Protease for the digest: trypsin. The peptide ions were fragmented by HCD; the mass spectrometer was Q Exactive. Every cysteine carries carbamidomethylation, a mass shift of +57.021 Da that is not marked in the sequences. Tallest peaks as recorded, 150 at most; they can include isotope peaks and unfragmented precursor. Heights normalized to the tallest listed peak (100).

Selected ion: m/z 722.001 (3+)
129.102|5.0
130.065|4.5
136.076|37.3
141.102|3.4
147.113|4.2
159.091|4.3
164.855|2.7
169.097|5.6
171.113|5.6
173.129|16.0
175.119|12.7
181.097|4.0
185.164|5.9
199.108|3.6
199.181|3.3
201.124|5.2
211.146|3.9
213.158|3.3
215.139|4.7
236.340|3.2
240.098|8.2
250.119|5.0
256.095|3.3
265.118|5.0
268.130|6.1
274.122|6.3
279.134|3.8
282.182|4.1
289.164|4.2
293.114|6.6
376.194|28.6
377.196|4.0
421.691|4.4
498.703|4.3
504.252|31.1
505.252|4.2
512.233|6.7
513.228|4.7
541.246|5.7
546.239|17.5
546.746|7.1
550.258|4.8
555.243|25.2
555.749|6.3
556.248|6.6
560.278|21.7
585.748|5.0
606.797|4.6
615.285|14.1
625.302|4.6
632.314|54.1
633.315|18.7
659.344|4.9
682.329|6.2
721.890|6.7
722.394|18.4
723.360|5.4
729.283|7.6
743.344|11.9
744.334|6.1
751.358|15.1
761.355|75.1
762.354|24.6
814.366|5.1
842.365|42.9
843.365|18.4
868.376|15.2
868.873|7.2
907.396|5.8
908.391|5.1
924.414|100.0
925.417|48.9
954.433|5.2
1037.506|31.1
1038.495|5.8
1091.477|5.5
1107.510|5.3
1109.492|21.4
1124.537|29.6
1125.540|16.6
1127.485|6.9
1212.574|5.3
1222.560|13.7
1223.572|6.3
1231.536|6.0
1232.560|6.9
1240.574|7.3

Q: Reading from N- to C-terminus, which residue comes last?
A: That is arginine (R).

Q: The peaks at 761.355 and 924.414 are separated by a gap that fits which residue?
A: A residue mass of 163.063, that of tyrosine (Y), matches the observed gap of 163.059.

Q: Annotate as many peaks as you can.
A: 175.119 y1; 289.164 y2; 376.194 y3; 504.252 y4; 632.314 y5; 761.355 y6; 924.414 y7; 1037.506 y8; 1124.537 y9; 274.122 b2; 512.233 b4; 625.302 b5; 682.329 b6; 842.365 b7; 421.691 b7^2; 1127.485 b10; 1240.574 b11; 615.285 y5-NH3; 743.344 y6-H2O; 744.334 y6-NH3; 907.396 y7-NH3; 1107.510 y9-NH3; 1109.492 b10-H2O; 555.243 b10-H2O^2; 1222.560 b11-H2O; 814.366 a7; 171.113 internal LG; 173.129 internal SL-CO; 181.097 internal PT-H2O; 199.108 internal PT; 201.124 internal SL; 265.118 internal YE-CO; 293.114 internal YE; 136.076 immonium Y; 377.196 y3 13C; 505.252 y4 13C; 555.749 b10-H2O^2 13C; 556.248 b10-H2O^2 13C2; 633.315 y5 13C; 762.354 y6 13C; 843.365 b7 13C; 908.391 y7-NH3 13C; 925.417 y7 13C; 1125.540 y9 13C; 1223.572 b11-H2O 13C

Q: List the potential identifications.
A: ICTHLGCPTSLYEQQSNR
How sure: near certain

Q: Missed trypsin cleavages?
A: No site was missed.

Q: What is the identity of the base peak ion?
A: m/z 924.414, ion y7, the last 7 residues (YEQQSNR), charge 1+.